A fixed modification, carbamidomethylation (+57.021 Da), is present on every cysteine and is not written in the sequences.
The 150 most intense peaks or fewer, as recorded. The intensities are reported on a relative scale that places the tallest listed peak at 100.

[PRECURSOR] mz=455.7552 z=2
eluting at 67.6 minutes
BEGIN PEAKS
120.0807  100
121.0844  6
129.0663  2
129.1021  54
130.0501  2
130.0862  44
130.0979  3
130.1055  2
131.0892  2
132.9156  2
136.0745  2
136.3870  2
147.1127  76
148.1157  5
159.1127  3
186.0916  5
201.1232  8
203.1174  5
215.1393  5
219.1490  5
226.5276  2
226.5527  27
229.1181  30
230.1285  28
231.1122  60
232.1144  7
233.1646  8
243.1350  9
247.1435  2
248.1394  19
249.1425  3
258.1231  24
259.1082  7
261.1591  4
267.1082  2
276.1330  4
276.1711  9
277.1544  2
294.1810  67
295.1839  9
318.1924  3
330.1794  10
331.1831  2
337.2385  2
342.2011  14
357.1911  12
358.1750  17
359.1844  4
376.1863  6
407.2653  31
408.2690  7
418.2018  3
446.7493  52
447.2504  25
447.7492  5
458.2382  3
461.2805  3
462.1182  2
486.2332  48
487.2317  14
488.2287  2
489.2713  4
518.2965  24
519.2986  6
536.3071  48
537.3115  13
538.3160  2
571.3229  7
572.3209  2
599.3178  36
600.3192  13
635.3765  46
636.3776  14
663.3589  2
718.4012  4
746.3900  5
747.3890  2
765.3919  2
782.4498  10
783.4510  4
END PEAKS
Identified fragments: y1 (147.11) | y2 (294.18) | y3 (407.27) | y4 (536.31) | y5 (635.38) | y5++ (318.19) | y6 (782.45) | b2 (276.13) | y1-H2O (129.10) | y1-NH3 (130.09) | y2-H2O (276.17) | y2-NH3 (277.15) | y4-H2O (518.30) | b2-H2O (258.12) | b2-NH3 (259.11) | b3-H2O (357.19) | b3-NH3 (358.18) | b4-H2O (486.23) | b5-H2O (599.32) | b6-H2O (746.39) | a2 (248.14) | precursor-H2O++ (446.75) | int(VE-CO) (201.12) | int(EL-CO) (215.14) | int(FV-CO) (219.15) | int(VE) (229.12) | int(LF-CO) (233.16) | int(EL) (243.14) | int(FV) (247.14) | int(LF) (261.16) | int(VEL) (342.20) | int(FVE) (376.19) | int(FVEL) (489.27) | imm F (120.08) | imm F isotope (121.08) | y1-NH3 isotope (131.09) | y1 isotope (148.12) | a2 isotope (249.14) | y2 isotope (295.18) | y3 isotope (408.27) | precursor-H2O++ isotope (447.25) | precursor-H2O++ 2nd isotope (447.75) | b4-H2O isotope (487.23) | y4-H2O isotope (519.30) | y4 isotope (537.31) | y4 2nd isotope (538.32) | b5-H2O isotope (600.32) | y5 isotope (636.38) | b6-H2O isotope (747.39) | y6 isotope (783.45)
Proposed sequence: QFVELFK [0.99]
Chemical formula: C45H67N9O11
Calculated monoisotopic mass: 909.4960 Da
Protein match: Protein translocase subunit SecD (secD, H9UE72)
Location: 207-213
Protein's organism: Fervidobacterium pennivorans
Residues the ladder does not order: none

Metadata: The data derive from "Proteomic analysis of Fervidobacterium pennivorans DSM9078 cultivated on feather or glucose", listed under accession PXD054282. The specimen is from Fervidobacterium pennivorans DSM 9078. Experimental condition: strain: DSM 9078; genome: CP003260. Digestion: trypsin. Instrument used: Orbitrap Exploris 480.